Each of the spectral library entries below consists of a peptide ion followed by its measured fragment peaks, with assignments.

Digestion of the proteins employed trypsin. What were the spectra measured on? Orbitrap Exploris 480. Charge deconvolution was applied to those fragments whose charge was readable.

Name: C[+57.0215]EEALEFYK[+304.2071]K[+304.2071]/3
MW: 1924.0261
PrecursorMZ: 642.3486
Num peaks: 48
110.07 80
116.02 11
120.08 20 F immonium
136.08 39 Y immonium
155.40 9
165.10 15
166.26 9
171.08 19
171.59 13
173.09 18
181.06 8
198.44 7
199.05 40
199.07 21
227.07 23
227.08 58
230.17 35
243.13 9
259.09 9
262.09 78 a2
273.05 23
276.17 8
290.08 98 b2
305.21 24 tag ion
373.12 8
388.29 18
401.11 8 b3-H2O
419.12 100 b3
442.81 20
451.32 87 y1
452.63 8
468.28 14
490.16 27 b4
524.88 9
654.34 17
671.90 16
729.50 10
736.42 39
890.56 13
1038.63 39
1046.69 41 y3
1053.01 9
1166.67 52
1194.75 73
1243.71 60
1322.79 69 y5
1351.42 9
1436.88 63
Confidence in the match: secure